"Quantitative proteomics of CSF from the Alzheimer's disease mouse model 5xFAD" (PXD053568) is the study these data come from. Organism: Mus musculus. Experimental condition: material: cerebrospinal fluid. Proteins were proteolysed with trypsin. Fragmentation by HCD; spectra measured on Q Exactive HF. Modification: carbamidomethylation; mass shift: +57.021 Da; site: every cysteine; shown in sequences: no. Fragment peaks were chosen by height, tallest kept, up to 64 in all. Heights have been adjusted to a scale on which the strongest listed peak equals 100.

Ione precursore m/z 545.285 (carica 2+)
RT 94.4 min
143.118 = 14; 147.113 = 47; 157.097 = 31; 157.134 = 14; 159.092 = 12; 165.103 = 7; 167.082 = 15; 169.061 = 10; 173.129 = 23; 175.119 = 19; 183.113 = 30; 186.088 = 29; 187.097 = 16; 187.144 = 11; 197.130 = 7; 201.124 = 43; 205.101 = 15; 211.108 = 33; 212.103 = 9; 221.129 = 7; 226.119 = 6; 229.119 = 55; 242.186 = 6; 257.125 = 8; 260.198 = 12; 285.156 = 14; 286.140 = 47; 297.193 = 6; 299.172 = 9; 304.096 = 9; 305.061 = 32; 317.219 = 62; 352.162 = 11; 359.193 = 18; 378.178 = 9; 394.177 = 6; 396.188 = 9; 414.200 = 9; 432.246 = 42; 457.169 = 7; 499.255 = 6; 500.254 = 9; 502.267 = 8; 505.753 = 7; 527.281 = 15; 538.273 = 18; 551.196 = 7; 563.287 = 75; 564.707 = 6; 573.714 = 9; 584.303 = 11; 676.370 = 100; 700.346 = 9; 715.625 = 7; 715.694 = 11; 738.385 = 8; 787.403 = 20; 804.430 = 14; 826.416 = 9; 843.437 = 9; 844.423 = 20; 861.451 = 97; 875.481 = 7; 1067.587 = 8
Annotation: 147.113 (y1 +K) | 260.198 (y2 +L) | 317.219 (y3 +G) | 432.246 (y4 +D) | 563.287 (y5 +M) | 676.370 (y6 +L) | 804.430 (y7 +Q) | 861.451 (y8 +G) | 229.119 (b2 +[Formyl]-TV) | 286.140 (b3 +G) | 414.200 (b4 +Q) | 527.281 (b5 +L) | 242.186 (y2-H2O) | 787.403 (y7-NH3) | 843.437 (y8-H2O) | 844.423 (y8-NH3) | 211.108 (b2-H2O) | 396.188 (b4-H2O) | 201.124 (a2) | 157.097 (VG internal) | 186.088 (GQ internal) | 285.156 (VGQ internal) | 299.172 (GQL internal) | 304.096 (MDG internal)
Interpretation: [Formyl]-TVGQLMDGLK
Probability: 80%
Could also be: T[Formyl]VGQLMDGLK (5%)
Same sequence; the site is what is uncertain.
From protein: Autotaxin (Enpp2, Q9R1E6)
Residues: 334-343
Species: Mus musculus